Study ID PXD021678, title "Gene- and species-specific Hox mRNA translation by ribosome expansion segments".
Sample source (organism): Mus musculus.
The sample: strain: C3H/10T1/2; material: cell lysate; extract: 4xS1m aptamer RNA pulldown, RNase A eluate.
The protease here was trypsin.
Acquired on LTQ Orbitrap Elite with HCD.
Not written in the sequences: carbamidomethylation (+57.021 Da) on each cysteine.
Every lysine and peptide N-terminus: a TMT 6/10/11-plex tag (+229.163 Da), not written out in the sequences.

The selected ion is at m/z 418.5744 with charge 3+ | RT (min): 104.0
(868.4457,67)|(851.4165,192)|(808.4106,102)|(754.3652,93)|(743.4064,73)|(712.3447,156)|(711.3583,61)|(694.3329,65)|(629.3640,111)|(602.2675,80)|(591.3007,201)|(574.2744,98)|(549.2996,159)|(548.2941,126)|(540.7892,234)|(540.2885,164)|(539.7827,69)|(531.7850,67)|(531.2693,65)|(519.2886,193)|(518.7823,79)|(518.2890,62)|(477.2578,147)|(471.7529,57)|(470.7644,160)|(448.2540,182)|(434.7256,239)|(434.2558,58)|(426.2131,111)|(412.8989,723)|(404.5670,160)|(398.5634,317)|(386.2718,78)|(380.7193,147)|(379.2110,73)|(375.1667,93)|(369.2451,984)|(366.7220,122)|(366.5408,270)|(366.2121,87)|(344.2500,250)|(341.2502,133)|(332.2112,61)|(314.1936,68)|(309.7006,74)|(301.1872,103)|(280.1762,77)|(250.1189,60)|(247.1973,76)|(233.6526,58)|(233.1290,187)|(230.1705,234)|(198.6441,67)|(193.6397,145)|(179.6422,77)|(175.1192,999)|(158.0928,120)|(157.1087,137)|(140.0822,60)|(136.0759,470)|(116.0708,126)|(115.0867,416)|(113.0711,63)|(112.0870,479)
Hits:
#1 RPYNYRR | more likely than not, 75%
Precursor neutral mass: 1252.701 Da
Fragment assignments:
* 175.1192 = y1
* 412.8989 = prec-17^3
* 112.0870 = immonium R-17
* 136.0759 = immonium Y
* 434.7256 = y6^2
* 230.1705 = whole tag
* 591.3007 = y4-17
* 851.4165 = y6-17
* 380.7193 = b4^2
* 477.2578 = y3-17
* 193.6397 = b1^2
* 157.1087 = y1-18
* 158.0928 = y1-17
* 426.2131 = y6-17^2
* 629.3640 = b3-17
* 375.1667 = internal PYN
* 754.3652 = y5-17
* 386.2718 = b1
* 743.4064 = b4-17
* 314.1936 = y2-17
* 531.7850 = b6-17^2
* 868.4457 = y6
* 694.3329 = internal PYNYR
* 233.6526 = b2-17^2